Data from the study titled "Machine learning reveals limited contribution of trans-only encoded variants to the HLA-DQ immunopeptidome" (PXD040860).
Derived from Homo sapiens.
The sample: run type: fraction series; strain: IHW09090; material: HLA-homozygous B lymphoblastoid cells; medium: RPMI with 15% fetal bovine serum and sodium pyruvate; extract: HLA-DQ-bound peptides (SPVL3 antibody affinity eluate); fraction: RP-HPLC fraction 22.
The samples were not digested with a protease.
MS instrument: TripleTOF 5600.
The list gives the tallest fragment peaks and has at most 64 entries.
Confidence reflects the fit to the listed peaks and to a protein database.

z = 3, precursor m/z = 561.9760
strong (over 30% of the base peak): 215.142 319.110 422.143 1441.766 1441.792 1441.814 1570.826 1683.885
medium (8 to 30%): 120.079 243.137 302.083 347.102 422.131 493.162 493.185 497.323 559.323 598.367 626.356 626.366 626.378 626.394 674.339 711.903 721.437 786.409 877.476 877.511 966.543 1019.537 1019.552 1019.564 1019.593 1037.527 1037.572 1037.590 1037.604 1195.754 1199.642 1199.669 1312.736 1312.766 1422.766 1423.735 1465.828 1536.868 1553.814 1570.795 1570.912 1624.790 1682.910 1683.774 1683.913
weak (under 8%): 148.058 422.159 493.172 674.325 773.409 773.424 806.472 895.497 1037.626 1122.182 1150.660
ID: LEELARQAVDRALAE
Estimated probability: 0.98
Formula: C71H122N22O25; Monoisotopic mass: 1682.8951 Da; Intensity explained: 31%; Bond coverage: 9 of 14; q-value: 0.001; Protein: Glutathione synthetase (GSS, P48637); Species: Homo sapiens; Order not fixed by the main ion series: A5-A8, R11-L13
Interpreted peaks: 148.058 [y1]; 559.323 [y5]; 674.339 [y6]; 773.409 [y7]; 1199.642 [y11]; 1312.736 [y12]; 1441.766 [y13]; 1570.826 [y14]; 243.137 [b2]; 1465.828 [b13]; 1536.868 [b14]; 1553.814 [y14-NH3]; 215.142 [a2]; 1683.913 [prec]